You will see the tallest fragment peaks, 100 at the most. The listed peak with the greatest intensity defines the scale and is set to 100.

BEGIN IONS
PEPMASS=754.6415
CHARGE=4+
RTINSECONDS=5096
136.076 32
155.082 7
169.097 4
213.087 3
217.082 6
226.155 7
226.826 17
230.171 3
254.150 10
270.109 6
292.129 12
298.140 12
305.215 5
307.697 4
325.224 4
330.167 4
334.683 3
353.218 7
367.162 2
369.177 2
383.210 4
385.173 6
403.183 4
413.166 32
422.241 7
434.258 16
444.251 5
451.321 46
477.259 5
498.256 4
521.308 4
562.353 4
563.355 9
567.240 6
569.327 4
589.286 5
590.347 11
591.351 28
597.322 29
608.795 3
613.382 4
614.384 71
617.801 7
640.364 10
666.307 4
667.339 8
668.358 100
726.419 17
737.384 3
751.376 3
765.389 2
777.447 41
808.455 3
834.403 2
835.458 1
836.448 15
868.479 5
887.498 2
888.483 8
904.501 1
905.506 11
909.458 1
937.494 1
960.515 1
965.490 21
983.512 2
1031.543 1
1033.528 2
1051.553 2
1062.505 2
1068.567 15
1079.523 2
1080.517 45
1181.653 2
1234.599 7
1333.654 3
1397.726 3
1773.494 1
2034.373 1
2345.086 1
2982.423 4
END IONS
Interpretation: [TMTpro]-EYAPAEDPGVVSVSEIYQYYK[TMTpro] [99%]
Modifications: a TMTpro tag on the N-terminus and a TMTpro tag on K21
Molecular formula: C127[13C]14H209N25[15N]4O43
Calculated mass: 3014.5410 Da
Precursor mass error: -1.4 ppm
Share of listed intensity explained: 75%
Backbone bonds with an ion: 15 of 20
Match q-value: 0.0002
Residues the ladder does not order: P4-A5, P8-G9, V11-V13, S14-E15
Marked peaks: y1 at 451.321 | y2 at 614.384 | y2++ at 307.697 | y3 at 777.447 | y4 at 905.506 | y5 at 1068.567 | y6 at 1181.653 | y8 at 1397.726 | b1 at 434.258 | b2 at 597.322 | b3 at 668.358 | b5 at 836.448 | b6 at 965.490 | b7 at 1080.517 | b9 at 1234.599 | b10 at 1333.654 | y4-H2O at 887.498 | y4-NH3 at 888.483 | b7-H2O at 1062.505 | a2 at 569.327 | a3 at 640.364 | a5 at 808.455 | a6 at 937.494 | internal PG at 155.082 | internal AP at 169.097 | internal DP at 213.087 | internal SE at 217.082 | internal PGV at 254.150 | internal DPG at 270.109 | internal YQ at 292.129 | internal PAE at 298.140 | internal SEI at 330.167 | internal PGVV at 353.218 | internal APAE at 369.177 | internal SVSE at 403.183 | internal PAED at 413.166 | internal PAEDPG at 567.240 | immonium Y at 136.076 | intact tag at 305.215

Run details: Enzymatic digestion was performed using trypsin. Data acquired on Orbitrap Fusion Lumos.